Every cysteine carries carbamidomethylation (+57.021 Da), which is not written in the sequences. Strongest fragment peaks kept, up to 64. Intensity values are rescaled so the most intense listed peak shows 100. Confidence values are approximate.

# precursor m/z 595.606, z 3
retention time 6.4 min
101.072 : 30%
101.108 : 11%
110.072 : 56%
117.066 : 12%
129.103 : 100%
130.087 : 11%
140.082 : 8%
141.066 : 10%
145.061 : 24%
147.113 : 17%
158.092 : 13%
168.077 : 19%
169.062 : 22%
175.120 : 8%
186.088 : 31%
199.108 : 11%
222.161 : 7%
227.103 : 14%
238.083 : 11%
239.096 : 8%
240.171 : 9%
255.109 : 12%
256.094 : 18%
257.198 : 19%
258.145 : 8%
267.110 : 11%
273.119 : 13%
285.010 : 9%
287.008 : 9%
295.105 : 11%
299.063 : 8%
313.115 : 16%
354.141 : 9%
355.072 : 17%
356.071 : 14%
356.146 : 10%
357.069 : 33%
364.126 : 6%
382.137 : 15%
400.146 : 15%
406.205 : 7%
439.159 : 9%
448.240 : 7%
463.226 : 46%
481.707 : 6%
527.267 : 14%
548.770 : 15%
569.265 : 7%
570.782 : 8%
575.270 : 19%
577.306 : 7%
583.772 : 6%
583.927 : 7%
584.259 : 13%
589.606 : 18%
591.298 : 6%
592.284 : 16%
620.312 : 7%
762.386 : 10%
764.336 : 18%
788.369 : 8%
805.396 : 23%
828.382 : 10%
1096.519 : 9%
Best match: QGSGSGQSPGHGQR[+0.9840]GSGSR
ID confidence: 90%
Intensity explained: 46%
Backbone bonds with an ion: 9 of 18
Source protein: Hornerin (HRNR, Q86YZ3)
Observed mass: 1783.796 Da
Peaks accounted for: a1+ at 101.072 | imm. H at 110.072 | internal-GS-CO at 117.066 | internal-GS at 145.061 | a2+ at 158.092 | b2-H2O+ at 168.077 | b2-NH3+ at 169.062 | y1+ at 175.120 | b2+ at 186.088 | b3-H2O+ at 255.109 | b3-NH3+ at 256.094 | b3+ at 273.119 | b4-NH3+ at 313.115 | b5-NH3+ at 400.146 | y4+ at 406.205 | y5+ at 463.226 | b11-H2O++ at 481.707 | y11++ at 548.770 | y12-NH3++ at 583.772 | p-H2O+++ at 589.606 | y12++ at 592.284 | y6+ at 620.312 | y8-NH3+ at 788.369 | y8+ at 805.396 | y11+ at 1096.519

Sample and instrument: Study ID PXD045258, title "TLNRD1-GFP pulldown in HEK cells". Sample organism: Homo sapiens. Experimental condition: strain: HEK293T; material: cell lysate; genotype: transient expression of GFP; treatment: GFP bait (control); medium: DMEM with 10% fetal bovine serum; extract: GFP-Trap pulldown. The digesting enzyme was trypsin. Acquisition details: instrument Orbitrap Fusion Lumos, fragmentation HCD.